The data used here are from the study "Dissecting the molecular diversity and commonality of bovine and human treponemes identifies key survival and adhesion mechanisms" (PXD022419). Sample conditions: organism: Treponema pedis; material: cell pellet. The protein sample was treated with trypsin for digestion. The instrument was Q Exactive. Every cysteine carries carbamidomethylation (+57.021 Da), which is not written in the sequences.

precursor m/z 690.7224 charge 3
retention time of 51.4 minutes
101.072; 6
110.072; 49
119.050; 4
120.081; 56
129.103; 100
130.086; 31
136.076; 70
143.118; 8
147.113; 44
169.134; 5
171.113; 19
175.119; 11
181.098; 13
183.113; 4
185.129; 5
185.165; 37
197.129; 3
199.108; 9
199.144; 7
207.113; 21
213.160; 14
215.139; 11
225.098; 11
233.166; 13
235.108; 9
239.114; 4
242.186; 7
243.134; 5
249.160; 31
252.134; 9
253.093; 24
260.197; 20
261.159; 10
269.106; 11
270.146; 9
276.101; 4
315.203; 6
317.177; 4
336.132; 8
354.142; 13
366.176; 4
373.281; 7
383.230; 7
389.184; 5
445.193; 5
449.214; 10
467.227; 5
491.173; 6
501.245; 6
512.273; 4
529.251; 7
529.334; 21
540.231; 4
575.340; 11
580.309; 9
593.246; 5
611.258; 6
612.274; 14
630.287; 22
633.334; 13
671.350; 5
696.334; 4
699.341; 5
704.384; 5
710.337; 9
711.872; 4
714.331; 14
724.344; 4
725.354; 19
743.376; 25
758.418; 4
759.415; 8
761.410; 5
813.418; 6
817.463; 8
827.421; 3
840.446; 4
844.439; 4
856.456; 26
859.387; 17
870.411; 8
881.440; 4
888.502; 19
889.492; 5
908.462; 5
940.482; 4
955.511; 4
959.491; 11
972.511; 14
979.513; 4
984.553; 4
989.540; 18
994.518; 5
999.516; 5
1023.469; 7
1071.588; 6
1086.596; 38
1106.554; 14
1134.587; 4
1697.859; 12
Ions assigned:
147.113 y1
260.197 y2
373.281 y3
575.340 y5
704.384 y6
817.463 y7
888.502 y8
989.540 y9
1086.596 y10
630.287 b5
743.376 b6
856.456 b7
984.553 b8
1697.859 b15
129.103 y1-H2O
130.086 y1-NH3
242.186 y2-H2O
972.511 y9-NH3
612.274 b5-H2O
725.354 b6-H2O
840.446 b15-H2O(2+)
249.160 a2
252.134 internal PTA-H2O
270.146 internal PTA
336.132 internal DHT-H2O
354.142 internal DHT
366.176 internal IDH
383.230 internal PTAL
445.193 internal LESD
467.227 internal IDHT
512.273 internal PTALE
110.072 imm(H)
136.076 imm(Y)
Putative peptide: YIDHTLLKPTALESDIIK
Probability: 0.99
Formula: C95H156N22O29
Theoretical neutral mass: 2069.1409 Da
Intensity explained: 52%
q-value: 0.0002
From protein: Deoxyribose-phosphate aldolase (deoC, S5ZSM3)
Location: 6-23